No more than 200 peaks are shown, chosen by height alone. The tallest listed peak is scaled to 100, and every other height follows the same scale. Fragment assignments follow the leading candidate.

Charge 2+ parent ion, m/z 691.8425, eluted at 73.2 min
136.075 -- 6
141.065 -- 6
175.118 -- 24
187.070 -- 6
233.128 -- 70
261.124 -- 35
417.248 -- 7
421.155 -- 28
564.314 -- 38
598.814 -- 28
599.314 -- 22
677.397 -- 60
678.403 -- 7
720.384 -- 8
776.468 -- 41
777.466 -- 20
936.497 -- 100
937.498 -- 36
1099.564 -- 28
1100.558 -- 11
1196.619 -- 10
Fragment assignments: 175.118: y_1, 417.248: y_3, 564.314: y_4, 677.397: y_5, 776.468: y_6, 936.497: y_7, 1099.564: y_8, 1196.619: y_9, 598.814: y_9^2+, 187.070: b_2, 233.128: internal-PY-CO, 261.124: internal-PY, 421.155: internal-PYC[Carbamidomethyl], 136.075: imm Y, 599.314: y_9^2+ isotope, 678.403: y_5 isotope, 777.466: y_6 isotope, 937.498: y_7 isotope, 1100.558: y_8 isotope
Interpretation: ADPYC[Carbamidomethyl]VLFLER, probability 99%
Modifications: carbamidomethylation on C5 | Chemical formula: C63H95N15O18S | Monoisotopic mass: 1381.6700 Da | Precursor mass error: +0.3 ppm | Intensity explained: 98% | Bonds covered: 8 of 10 | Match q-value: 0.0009 | Residues the ladder does not order: A1-D2, L9-E10

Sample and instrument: The proteins packaged in purified particles of medusavirus, a large DNA virus from hot spring water that infects Acanthamoeba, were identified. A single shotgun proteomics run of the purified virions was acquired. Sample details: organism: Medusavirus; material: purified virus particles; extract: whole virion proteins, tryptic digest; genome: AP018495. The proteins were cleaved with trypsin. Instrument: Q Exactive Plus.